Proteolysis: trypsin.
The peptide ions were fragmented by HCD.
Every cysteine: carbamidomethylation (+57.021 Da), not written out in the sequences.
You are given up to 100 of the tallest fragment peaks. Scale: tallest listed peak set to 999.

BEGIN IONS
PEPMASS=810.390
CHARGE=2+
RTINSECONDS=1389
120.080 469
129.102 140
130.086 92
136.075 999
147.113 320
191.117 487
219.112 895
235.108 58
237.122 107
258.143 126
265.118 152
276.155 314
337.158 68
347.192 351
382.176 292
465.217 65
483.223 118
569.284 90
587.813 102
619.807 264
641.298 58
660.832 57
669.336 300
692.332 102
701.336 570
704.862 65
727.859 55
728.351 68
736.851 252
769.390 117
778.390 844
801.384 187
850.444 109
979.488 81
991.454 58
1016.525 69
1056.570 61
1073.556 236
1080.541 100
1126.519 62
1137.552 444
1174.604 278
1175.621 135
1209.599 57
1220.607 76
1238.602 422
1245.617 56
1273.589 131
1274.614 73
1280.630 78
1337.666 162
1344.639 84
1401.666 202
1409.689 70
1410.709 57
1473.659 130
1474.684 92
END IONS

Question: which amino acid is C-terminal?
Lysine, K.

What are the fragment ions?
m/z 147.113: y1
m/z 276.155: y2
m/z 347.192: y3
m/z 850.444: y7
m/z 979.488: y8
m/z 1080.541: y9
m/z 1137.552: y10
m/z 569.284: y10^2
m/z 1238.602: y11
m/z 619.807: y11^2
m/z 1401.666: y12
m/z 701.336: y12^2
m/z 736.851: y13^2
m/z 219.112: b2
m/z 382.176: b3
m/z 483.223: b4
m/z 641.298: b6
m/z 1273.589: b11
m/z 1473.659: b13
m/z 129.102: y1-18
m/z 130.086: y1-17
m/z 258.143: y2-18
m/z 1073.556: y10-64
m/z 1174.604: y11-64
m/z 1337.666: y12-64
m/z 669.336: y12-64^2
m/z 692.332: y12-18^2
m/z 465.217: b4-18
m/z 1280.630: b12-64
m/z 191.117: a2
m/z 778.390: prec-64^2
m/z 801.384: prec-18^2
m/z 235.108: int(AY)
m/z 237.122: int(YT-28)
m/z 265.118: int(YT)
m/z 120.080: imm F
m/z 136.075: imm Y

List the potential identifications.
FAYTGTEM[Oxidation]RTVAEK (confidence 99%)

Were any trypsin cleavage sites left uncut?
Number missed: 1, directly after R9.

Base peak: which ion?
m/z 136.075 is imm Y: the immonium ion of tyrosine.

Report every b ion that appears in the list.
b2, b3, b4, b6, b11 and b13.